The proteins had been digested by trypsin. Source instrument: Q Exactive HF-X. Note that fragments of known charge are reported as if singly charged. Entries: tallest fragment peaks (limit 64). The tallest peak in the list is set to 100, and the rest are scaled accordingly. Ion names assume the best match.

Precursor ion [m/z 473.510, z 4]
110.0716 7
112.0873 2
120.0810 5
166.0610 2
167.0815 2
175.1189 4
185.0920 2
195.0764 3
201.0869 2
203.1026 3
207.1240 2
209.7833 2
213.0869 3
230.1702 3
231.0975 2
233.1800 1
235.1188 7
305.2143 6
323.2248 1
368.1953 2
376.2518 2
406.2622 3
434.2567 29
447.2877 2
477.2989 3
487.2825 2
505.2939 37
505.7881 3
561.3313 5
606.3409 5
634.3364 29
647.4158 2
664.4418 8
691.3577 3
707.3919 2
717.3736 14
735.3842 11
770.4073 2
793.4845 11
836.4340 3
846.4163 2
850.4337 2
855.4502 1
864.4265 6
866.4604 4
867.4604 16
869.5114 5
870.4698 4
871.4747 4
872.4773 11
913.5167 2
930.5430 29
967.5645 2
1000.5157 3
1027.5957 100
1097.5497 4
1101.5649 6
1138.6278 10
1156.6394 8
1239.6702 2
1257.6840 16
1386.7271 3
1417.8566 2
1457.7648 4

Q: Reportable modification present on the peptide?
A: Yes, list a TMTpro tag on the N-terminus and a TMTpro tag on K10.

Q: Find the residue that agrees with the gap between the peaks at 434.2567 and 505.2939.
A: The distance between the peaks is 71.0372, which fits the residue mass of alanine (A), 71.0371.

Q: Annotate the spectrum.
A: {"y1": 175.1189, "y3": 664.4418, "y4": 793.4845, "y5": 930.5430, "y6": 1027.5957, "y7": 1156.6394, "y8": 1257.6840, "y9": 1386.7271, "y10": 1457.7648, "b1": 434.2567, "b2": 505.2939, "b3": 634.3364, "b4": 735.3842, "b5": 864.4265, "y3-17": 647.4158, "y5-17": 913.5167, "y6-17^2": 505.7881, "y7-18": 1138.6278, "y8-18": 1239.6702, "b2-18": 487.2825, "b4-18": 717.3736, "b5-18": 846.4163, "a1": 406.2622, "a2": 477.2989, "a3": 606.3409, "a4": 707.3919, "a5": 836.4340, "int. AE": 201.0869, "int. ET-28": 203.1026, "int. PH-28": 207.1240, "int. ET-18": 213.0869, "int. ET": 231.0975, "int. PH": 235.1188, "imm. H": 110.0716, "imm. R-17": 112.0873, "whole tag": 305.2143}

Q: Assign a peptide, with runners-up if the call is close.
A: (+304.21)-EAETEPHEGK(+304.21)R
Confidence: confident, 99%

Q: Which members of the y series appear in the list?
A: y1, y3, y4, y5, y6, y7, y8, y9 and y10.

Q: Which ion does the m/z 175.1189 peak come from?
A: The peak at m/z 175.1189 comes from y1, that is, the last residue (R), charge 1+.

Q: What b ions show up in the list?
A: b1, b2, b3, b4 and b5.